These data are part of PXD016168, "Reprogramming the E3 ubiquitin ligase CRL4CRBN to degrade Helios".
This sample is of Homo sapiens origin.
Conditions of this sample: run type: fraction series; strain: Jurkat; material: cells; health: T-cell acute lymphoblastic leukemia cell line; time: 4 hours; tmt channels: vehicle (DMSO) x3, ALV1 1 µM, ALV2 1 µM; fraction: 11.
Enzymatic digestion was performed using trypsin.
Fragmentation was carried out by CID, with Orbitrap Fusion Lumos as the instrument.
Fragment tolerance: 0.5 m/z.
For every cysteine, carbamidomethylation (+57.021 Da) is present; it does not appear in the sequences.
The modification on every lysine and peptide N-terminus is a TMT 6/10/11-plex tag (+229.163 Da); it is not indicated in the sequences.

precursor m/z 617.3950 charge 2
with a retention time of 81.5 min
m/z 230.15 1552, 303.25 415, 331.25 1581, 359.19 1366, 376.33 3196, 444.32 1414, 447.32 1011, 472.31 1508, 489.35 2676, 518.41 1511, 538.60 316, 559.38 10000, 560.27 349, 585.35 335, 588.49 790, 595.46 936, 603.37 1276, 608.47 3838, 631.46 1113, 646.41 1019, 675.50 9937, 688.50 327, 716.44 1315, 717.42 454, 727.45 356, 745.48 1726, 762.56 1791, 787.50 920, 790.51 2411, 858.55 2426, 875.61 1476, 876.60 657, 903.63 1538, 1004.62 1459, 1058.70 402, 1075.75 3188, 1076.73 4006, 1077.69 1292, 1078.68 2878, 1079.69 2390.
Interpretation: TLDSVLK (high)
Elemental formula: C50[13C]8H102N10[15N]2O16 | Calculated monoisotopic mass: 1232.7746 Da | Precursor error: +0.7 ppm | Explained intensity: 60% | Cleavages seen: 6 of 6 | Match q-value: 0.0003 | Observed mass: 1232.775 Da | Order not fixed by the main ion series: none
Ions assigned:
mz,ion
303.25,a1
331.25,b1
359.19,y1-NH3
376.33,y1
444.32,b2
472.31,y2-NH3
489.35,y2
559.38,b3
560.27,b3 13C
588.49,y3
608.47,parent-H2O^2
646.41,b4
675.50,y4
727.45,b5-H2O
745.48,b5
790.51,y5
858.55,b6
903.63,y6